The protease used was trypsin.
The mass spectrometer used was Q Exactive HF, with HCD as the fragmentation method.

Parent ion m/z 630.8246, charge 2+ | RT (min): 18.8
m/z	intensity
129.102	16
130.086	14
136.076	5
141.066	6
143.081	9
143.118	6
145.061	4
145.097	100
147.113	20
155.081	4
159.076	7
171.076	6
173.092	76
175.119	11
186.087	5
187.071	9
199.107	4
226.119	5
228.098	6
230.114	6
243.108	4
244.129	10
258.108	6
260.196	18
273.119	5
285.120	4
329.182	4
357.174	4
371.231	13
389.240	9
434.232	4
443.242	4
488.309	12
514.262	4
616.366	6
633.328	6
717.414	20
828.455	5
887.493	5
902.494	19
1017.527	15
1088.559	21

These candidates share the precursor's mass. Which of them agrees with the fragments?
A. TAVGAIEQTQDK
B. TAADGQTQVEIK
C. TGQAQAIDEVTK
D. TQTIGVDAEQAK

(B)
Match counts for b and y ions: 4 for A, 11 for B, 2 for C and 2 for D.

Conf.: 0.99
Peak labels:
147.113  y1 +K
260.196  y2 +I
389.240  y3 +E
488.309  y4 +V
616.366  y5 +Q
717.414  y6 +T
902.494  y8 +GQ
1017.527  y9 +D
1088.559  y10 +A
173.092  b2 +TA
244.129  b3 +A
129.102  y1-H2O
130.086  y1-NH3
371.231  y3-H2O
443.242  y8-NH3++
155.081  b2-H2O
226.119  b3-H2O
145.097  a2
143.081  internal-AA
159.076  internal-AD-CO
186.087  internal-GQ
187.071  internal-AD
230.114  internal-QT
258.108  internal-AAD
329.182  internal-TQV
357.174  internal-QVE